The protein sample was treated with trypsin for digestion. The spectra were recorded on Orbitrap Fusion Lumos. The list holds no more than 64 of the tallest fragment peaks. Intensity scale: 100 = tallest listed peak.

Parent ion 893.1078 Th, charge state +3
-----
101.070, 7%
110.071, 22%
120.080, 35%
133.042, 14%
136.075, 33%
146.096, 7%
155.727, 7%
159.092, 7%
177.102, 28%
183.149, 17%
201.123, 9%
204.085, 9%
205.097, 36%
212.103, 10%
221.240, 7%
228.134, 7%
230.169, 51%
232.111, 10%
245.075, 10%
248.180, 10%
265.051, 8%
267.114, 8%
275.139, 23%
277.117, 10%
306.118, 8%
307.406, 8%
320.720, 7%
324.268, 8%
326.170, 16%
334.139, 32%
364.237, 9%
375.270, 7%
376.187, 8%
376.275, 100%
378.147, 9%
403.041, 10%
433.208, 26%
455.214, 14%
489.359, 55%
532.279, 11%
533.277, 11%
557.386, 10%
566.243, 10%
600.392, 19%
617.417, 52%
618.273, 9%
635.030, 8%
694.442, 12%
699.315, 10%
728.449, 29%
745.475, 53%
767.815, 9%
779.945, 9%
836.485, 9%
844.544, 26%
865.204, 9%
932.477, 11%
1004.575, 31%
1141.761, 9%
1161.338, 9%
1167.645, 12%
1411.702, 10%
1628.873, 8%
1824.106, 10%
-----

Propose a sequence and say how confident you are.
GFEVVYMTEPIDEYC[+57.0215]VQQLK[+229.1629]
Confidence: secure, 99%

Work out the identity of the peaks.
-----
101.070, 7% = immonium Q
110.071, 22% = unknown
120.080, 35% = immonium F
133.042, 14% = immonium C(cam)
136.075, 33% = immonium Y
146.096, 7% = unknown
155.727, 7% = unknown
159.092, 7% = unknown
177.102, 28% = a2
183.149, 17% = unknown
201.123, 9% = unknown
204.085, 9% = unknown
205.097, 36% = b2
212.103, 10% = unknown
221.240, 7% = unknown
228.134, 7% = int. VQ
230.169, 51% = cleaved tag
232.111, 10% = unknown
245.075, 10% = int. DE
248.180, 10% = unknown
265.051, 8% = unknown
267.114, 8% = unknown
275.139, 23% = unknown
277.117, 10% = int. FE
306.118, 8% = unknown
307.406, 8% = unknown
320.720, 7% = unknown
324.268, 8% = unknown
326.170, 16% = int. PID
334.139, 32% = b3
364.237, 9% = unknown
375.270, 7% = unknown
376.187, 8% = int. FEV
376.275, 100% = y1
378.147, 9% = unknown
403.041, 10% = unknown
433.208, 26% = b4
455.214, 14% = int. EPID
489.359, 55% = y2
532.279, 11% = b5
533.277, 11% = unknown
557.386, 10% = unknown
566.243, 10% = unknown
600.392, 19% = y3-NH3
617.417, 52% = y3
618.273, 9% = int. PIDEY
635.030, 8% = unknown
694.442, 12% = unknown
699.315, 10% = unknown
728.449, 29% = y4-NH3
745.475, 53% = y4
767.815, 9% = unknown
779.945, 9% = unknown
836.485, 9% = unknown
844.544, 26% = y5
865.204, 9% = unknown
932.477, 11% = unknown
1004.575, 31% = y6
1141.761, 9% = unknown
1161.338, 9% = unknown
1167.645, 12% = y7
1411.702, 10% = y9
1628.873, 8% = unknown
1824.106, 10% = unknown
-----

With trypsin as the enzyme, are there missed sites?
No missed sites.

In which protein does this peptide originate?
Histidine kinase/HSP90-like ATPase domain-containing protein (HSP90AB1, A0ABI7XV76), residues 491 to 510.

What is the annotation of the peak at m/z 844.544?
m/z 844.544 is due to y5, that is, the last 5 residues (VQQLK), charge 1+.